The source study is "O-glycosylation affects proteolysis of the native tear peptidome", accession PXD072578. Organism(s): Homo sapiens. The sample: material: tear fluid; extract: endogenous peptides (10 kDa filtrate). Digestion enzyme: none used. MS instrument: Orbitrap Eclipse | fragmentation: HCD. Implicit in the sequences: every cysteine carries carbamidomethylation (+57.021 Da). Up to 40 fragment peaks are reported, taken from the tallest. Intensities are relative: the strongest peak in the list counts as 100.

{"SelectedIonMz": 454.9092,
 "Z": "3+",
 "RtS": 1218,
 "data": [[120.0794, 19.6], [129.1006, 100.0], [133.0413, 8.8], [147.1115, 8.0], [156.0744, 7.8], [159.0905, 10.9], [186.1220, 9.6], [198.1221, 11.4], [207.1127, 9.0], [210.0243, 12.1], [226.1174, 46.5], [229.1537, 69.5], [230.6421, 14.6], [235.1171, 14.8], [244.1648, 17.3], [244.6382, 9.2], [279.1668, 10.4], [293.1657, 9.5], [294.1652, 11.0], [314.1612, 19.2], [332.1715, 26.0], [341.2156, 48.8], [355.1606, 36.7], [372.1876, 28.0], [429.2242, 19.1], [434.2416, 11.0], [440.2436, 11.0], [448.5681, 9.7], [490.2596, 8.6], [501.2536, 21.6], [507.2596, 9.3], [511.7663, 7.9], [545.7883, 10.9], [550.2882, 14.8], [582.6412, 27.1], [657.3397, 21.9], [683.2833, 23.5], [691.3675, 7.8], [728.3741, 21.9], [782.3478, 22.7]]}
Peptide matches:
1. SGKSFKAGVCPPK 0.99
Modified residues: only the fixed ones
Molecular formula: C60H99N17O17S
Precursor mass error: -5.0 ppm
Explained intensity: 38%
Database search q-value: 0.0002
Protein: Antileukoproteinase (SLPI, P03973)
Position in protein: 26-38
Species: Homo sapiens
Neutral mass: 1361.706 Da
Residues the ladder does not order: S1-K3, S4-F5, G8-V9
Labelled peaks:
129.1006  y1-H2O
341.2156  y3
657.3397  y6
728.3741  y7
501.2536  y4
120.0794  imm(F)
244.1648  y2
434.2416  internal SFKA
545.7883  y10^2
507.2596  b5
133.0413  imm(C(cam))
147.1115  y1
511.7663  b10^2